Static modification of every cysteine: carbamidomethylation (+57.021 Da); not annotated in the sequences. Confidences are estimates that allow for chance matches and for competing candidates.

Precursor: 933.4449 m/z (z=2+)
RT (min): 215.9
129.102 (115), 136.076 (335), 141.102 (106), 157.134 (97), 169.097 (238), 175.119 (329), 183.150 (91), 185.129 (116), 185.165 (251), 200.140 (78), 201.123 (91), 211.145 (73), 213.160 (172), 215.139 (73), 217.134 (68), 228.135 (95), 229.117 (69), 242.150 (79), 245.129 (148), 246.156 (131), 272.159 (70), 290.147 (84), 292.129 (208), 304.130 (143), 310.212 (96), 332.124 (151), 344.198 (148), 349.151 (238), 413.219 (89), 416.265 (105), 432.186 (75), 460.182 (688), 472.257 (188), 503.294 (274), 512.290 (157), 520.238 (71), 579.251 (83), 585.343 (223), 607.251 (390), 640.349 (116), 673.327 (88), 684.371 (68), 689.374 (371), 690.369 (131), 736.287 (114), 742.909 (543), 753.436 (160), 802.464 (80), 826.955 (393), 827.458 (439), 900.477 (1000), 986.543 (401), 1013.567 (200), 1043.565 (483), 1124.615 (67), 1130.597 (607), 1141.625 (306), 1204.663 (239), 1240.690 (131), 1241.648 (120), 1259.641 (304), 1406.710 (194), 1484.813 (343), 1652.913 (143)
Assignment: (pyro)-QGYQFESGPSLWSGLAR (confidence 0.99)
PTMs: cyclisation to pyroglutamate on the N-terminus | Formula: C85H120N22O26 | Matched intensity: 40% | Neutral mass: 1864.875 Da | Stretches of unproven order: Q1-Y3, P9-S10, G14-L15
Marked peaks: {"175.119": "y1", "246.156": "y2", "416.265": "y4", "503.294": "y5", "689.374": "y6", "802.464": "y7", "986.543": "y9", "1043.565": "y10", "1130.597": "y11", "1259.641": "y12", "1406.710": "y13", "332.124": "b3", "460.182": "b4", "607.251": "b5", "304.130": "a3", "432.186": "a4", "242.150": "GLA internal", "349.151": "GYQ internal", "136.076": "Imm-Y"}
Further peaks fit a co-eluting peptide: VIPAPFVQIPLGITEDR, 2+, precursor 933.03. Ions: b2 213.160, y2 290.147, b3 310.212, y4 520.238, y8 900.477, y9 1013.567, y10 1141.625, y11 1240.690, y13 1484.813, y15 1652.913

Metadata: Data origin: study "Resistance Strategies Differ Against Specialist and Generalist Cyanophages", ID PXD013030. The sample: organism: Synechococcus; treatment: cyanophage infection. Peptides were generated by digestion with trypsin. For these measurements the instrument was Q Exactive and fragmentation was done by HCD.